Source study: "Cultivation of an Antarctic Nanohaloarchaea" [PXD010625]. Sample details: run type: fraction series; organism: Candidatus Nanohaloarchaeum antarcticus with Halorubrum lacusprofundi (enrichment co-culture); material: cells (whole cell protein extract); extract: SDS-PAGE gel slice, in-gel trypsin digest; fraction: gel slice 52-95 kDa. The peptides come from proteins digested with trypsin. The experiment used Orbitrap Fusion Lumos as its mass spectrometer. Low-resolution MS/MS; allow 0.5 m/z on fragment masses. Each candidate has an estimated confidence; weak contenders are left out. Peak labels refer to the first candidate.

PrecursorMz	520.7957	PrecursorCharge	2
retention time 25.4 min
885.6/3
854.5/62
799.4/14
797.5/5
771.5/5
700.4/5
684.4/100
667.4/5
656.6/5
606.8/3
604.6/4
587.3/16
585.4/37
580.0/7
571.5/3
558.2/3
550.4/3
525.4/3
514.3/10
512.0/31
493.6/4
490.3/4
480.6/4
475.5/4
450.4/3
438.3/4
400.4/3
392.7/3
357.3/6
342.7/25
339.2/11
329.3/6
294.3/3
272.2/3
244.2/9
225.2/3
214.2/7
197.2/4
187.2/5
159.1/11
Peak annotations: 159.1 a2; 187.2 b2; 244.2 b3; 272.2 y2; 329.3 a4; 339.2 b4-H2O; 342.7 y6²⁺; 357.3 b4; 400.4 y3; 438.3 b5-H2O; 512.0 precursor-H2O²⁺; 514.3 y4; 585.4 y5; 667.4 y6-NH3; 684.4 y6; 797.5 y7; 854.5 y8
Likeliest peptide: SVGLVANQPR
Confidence: strong, 85%
Alternatives: SVGIVANQPR (very weak, 15%)
The sequence fits with Ile and with Leu.
Molecular formula: C44H77N15O14
Monoisotopic mass: 1039.5774 Da
Share of listed intensity explained: 75%
Bond coverage: 7 of 9
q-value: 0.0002
Observed mass: 1039.577 Da